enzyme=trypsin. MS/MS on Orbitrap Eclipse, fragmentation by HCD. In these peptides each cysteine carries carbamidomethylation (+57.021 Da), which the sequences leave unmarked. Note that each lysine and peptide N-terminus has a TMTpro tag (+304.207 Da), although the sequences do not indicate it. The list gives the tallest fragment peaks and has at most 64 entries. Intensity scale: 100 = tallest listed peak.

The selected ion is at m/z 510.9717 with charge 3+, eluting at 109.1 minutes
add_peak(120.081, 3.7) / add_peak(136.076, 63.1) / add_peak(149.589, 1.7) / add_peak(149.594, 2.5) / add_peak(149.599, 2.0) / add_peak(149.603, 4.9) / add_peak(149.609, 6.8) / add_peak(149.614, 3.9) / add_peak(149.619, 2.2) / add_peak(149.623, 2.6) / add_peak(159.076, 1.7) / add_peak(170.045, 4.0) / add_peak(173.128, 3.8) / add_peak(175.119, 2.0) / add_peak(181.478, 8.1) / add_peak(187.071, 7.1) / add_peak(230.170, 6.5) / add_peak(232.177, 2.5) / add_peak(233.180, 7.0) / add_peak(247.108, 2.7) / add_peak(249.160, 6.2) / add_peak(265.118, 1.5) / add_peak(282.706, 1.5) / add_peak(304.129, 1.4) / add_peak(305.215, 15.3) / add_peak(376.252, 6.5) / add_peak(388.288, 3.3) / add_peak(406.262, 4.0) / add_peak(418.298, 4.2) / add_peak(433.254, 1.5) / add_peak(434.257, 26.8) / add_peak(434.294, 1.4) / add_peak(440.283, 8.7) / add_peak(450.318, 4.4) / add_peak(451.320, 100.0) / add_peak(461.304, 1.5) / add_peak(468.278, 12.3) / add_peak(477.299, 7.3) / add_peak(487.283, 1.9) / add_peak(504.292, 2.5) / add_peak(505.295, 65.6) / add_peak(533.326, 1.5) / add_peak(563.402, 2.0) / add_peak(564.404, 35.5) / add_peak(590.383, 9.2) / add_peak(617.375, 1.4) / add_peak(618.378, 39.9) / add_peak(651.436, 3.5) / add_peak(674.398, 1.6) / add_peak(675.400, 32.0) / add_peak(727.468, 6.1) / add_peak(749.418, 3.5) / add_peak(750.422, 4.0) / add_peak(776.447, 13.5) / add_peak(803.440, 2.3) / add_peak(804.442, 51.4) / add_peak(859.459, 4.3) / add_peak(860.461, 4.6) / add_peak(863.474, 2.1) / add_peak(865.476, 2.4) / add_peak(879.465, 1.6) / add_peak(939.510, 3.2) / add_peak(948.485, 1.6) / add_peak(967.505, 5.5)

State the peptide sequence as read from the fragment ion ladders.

Precursor m/z 510.9717 at 3+ works out to 1529.893 Da neutral mass.

y ladder (C-terminus first), start = water + proton (19.018):
y1 451.320: +432.302 = K(+304.21)
y2 564.404: +113.084 = L/I
y3 727.468: +163.064 = Y
Taking the last y ion from MH+ leaves 803.43 = an unresolved gap

b series, read from the N-terminus, starting from a proton (1.007):
b1 434.257: +433.250 = E with the terminal +304.21
b2 505.295: +71.038 = A
b3 618.378: +113.083 = L/I
b4 675.400: +57.022 = G
b5 804.442: +129.042 = E
b6 967.505: +163.063 = Y
Step from the final b ion to the whole peptide (MH+ - H2O): 545.38 = a gap consistent with K(+304.21) + L/I

Match: EALGEYLK, calculated mass 1529.895 Da. The ladders do not distinguish L from I.

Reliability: 0.99
Marked peaks:
ion	m/z
immonium Y	136.076
internal GE-CO	159.076
internal GE	187.071
y2 2+	282.706
intact tag	305.215
a1	406.262
b1	434.257
y1-NH3	434.294
y1	451.320
a2	477.299
b2-H2O	487.283
b2	505.295
y2	564.404
a3	590.383
b3	618.378
b4	675.400
y3	727.468
a5	776.447
b5	804.442
a6	939.510
b6	967.505